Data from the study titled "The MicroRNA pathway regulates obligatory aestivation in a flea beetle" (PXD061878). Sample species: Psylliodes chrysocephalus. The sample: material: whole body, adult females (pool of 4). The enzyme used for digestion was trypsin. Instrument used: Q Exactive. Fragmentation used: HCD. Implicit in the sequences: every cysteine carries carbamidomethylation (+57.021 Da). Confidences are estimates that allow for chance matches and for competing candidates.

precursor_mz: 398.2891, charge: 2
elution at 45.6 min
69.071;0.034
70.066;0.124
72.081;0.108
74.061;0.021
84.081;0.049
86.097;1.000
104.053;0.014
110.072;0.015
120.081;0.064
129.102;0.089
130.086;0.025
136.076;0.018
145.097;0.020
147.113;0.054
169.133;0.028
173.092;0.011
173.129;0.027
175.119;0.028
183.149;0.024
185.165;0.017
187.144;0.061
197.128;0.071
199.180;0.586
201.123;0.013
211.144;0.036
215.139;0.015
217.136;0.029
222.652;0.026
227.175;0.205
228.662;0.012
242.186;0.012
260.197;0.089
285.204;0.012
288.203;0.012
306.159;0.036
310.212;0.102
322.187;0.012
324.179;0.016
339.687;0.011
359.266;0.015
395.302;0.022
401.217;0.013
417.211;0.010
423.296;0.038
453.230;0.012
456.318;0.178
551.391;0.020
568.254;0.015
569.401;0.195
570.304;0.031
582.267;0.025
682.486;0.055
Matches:
- IILPVIK - 0.99
Mods: none
Formula: C40H74N8O8
Calculated monoisotopic mass: 794.5630 Da
Bonds covered: 6 of 6
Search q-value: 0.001
Neutral mass: 794.564 Da
Stretches of unproven order: none
Annotation:
Imm-P 70.07
Imm-V 72.08
Imm-K-NH3 84.08
Imm-L/I 86.10
y1-H2O 129.10
y1-NH3 130.09
y1 147.11
int PV-CO 169.13
int LP-CO 183.15
int PV 197.13
a2 199.18
int LP 211.14
b2 227.18
y4++ 228.66
y2-H2O 242.19
y2 260.20
y5++ 285.20
int LPV 310.21
y3 359.27
int ILPV 423.30
y4 456.32
y5 569.40
y6 682.49